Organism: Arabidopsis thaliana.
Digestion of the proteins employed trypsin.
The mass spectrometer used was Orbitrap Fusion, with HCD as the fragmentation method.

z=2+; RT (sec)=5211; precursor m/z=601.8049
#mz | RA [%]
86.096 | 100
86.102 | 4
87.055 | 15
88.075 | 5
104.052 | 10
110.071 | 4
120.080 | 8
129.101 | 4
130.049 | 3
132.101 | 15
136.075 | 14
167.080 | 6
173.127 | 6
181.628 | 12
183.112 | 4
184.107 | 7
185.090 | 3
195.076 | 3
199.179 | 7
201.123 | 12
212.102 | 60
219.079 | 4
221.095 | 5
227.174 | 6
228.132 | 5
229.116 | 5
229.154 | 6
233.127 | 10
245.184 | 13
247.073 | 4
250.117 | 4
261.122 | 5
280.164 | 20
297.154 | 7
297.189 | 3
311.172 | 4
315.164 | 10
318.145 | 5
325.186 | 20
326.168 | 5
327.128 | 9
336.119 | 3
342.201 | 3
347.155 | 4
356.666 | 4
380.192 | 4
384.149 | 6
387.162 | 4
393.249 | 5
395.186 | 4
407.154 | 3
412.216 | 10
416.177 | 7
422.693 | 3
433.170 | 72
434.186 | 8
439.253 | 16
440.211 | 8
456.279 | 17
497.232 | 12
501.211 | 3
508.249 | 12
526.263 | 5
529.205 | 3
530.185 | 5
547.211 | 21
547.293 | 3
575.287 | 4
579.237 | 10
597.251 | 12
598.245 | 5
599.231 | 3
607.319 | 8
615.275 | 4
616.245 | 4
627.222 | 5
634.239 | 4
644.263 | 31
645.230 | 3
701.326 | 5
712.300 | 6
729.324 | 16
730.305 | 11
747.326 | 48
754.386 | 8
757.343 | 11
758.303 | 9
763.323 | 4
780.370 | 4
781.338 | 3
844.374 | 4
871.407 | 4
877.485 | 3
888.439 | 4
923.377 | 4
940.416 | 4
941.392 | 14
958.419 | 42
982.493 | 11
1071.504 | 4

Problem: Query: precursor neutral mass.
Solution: M = (m/z − 1.00728) × 2 = 1201.595 Da.

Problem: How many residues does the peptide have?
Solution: 11 residues.

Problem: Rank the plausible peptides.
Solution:
1. ISNPYGDPNIL (secure, 99%)

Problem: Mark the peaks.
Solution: [(86.10, "Imm-L/I"), (87.06, "Imm-N"), (132.10, "y1+"), (136.08, "Imm-Y"), (173.13, "a2+"), (183.11, "b2-H2O+"), (201.12, "b2+"), (227.17, "y2-H2O+"), (245.18, "y2+"), (297.15, "b3-H2O+"), (315.16, "b3+"), (318.15, "internal PYG"), (325.19, "internal PNI"), (327.13, "internal DPN"), (336.12, "internal YGD"), (342.20, "y3-NH3+"), (384.15, "internal GDPN"), (395.19, "b4-NH3+"), (412.22, "b4+"), (433.17, "internal PYGD"), (439.25, "y4-NH3+"), (440.21, "internal DPNI"), (456.28, "y4+"), (615.28, "b6-NH3+"), (644.26, "internal PYGDPN"), (730.31, "b7-NH3+"), (747.33, "b7+"), (844.37, "b8+"), (871.41, "y8-NH3+"), (888.44, "y8+"), (940.42, "b9-H2O+"), (941.39, "b9-NH3+"), (958.42, "b9+"), (1071.50, "b10+")]

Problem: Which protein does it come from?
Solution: Small ribosomal subunit protein uS3c (rps3, P56798), residues 117 to 127.

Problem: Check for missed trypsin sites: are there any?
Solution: None present.

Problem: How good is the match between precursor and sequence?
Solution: The error is -2.2 ppm, given a calculated m/z of 601.8062.